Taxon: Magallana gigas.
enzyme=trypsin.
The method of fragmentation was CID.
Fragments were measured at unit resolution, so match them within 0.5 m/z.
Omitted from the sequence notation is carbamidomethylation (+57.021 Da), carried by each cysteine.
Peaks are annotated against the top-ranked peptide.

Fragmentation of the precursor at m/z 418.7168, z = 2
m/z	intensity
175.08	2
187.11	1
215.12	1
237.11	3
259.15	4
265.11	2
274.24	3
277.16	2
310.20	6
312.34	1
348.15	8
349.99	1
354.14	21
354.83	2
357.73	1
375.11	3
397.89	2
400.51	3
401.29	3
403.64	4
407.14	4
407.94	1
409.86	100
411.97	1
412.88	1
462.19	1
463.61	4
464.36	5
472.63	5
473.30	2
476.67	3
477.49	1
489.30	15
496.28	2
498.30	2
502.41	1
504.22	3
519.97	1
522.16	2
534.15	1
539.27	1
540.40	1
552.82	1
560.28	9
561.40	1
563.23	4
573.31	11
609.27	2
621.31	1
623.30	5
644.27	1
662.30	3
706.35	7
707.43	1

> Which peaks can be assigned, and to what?
274.24 y2, 375.11 y3, 489.30 y4, 560.28 y5, 354.14 y6²⁺, 277.16 b2, 348.15 b3, 563.23 b5, 662.30 b6, 259.15 b2-H2O, 409.86 precursor-H2O²⁺, 561.40 y5 13C

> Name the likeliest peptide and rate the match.
(+42.01)-SFANTVR
Estimated confidence: 99%

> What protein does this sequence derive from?
Cytochrome b-c1 complex subunit Rieske, mitochondrial (C9WSW8), residues 2 to 8; number of other genes with the same peptide: 1.

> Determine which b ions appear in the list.
b2, b3, b5 and b6.